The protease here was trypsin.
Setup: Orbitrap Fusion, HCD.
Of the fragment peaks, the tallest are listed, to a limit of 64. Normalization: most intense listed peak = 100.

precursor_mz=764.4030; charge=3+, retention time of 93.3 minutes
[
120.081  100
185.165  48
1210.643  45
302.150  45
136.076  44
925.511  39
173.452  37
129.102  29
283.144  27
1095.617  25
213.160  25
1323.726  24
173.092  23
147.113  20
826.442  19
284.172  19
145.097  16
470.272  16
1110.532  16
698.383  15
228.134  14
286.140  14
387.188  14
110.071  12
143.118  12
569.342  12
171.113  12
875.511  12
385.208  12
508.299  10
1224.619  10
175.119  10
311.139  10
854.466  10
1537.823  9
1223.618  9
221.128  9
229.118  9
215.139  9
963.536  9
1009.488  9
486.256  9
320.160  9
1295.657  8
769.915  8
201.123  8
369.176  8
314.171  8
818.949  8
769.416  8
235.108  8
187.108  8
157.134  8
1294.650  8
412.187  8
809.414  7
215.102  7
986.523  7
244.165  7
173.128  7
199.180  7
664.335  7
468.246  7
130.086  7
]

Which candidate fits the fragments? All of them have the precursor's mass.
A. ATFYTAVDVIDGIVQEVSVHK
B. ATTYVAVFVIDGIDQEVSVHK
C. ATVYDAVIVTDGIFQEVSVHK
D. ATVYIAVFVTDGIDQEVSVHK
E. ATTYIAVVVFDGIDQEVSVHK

ATFYTAVDVIDGIVQEVSVHK, choice A. Matching b and y ions: 17 for A, 7 for B, 7 for C, 8 for D and 7 for E.

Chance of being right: 0.99
Labelled peaks:
110.071: imm H
120.081: imm F
129.102: y1-H2O
130.086: y1-NH3
136.076: imm Y
143.118: internal AV-CO
145.097: a2
147.113: y1
171.113: internal AV
173.092: b2
185.165: internal VI-CO
187.108: internal VS
201.123: internal ID-CO
213.160: internal VI
215.102: internal VD
228.134: internal VQ
229.118: internal ID
283.144: internal FY-CO
284.172: y2
286.140: internal AVD
302.150: b3-H2O
311.139: internal FY
314.171: internal VDV
320.160: b3
385.208: internal AVDV
387.188: internal TAVD
412.187: internal TFY
470.272: y4
569.342: y5
698.383: y6
769.416: y14 2+
769.915: y14 2+ isotope
809.414: y7-NH3
818.949: y15 2+
826.442: y7
854.466: y16 2+
925.511: y8
986.523: y18 2+
1095.617: y10
1210.643: y11
1323.726: y12
1537.823: y14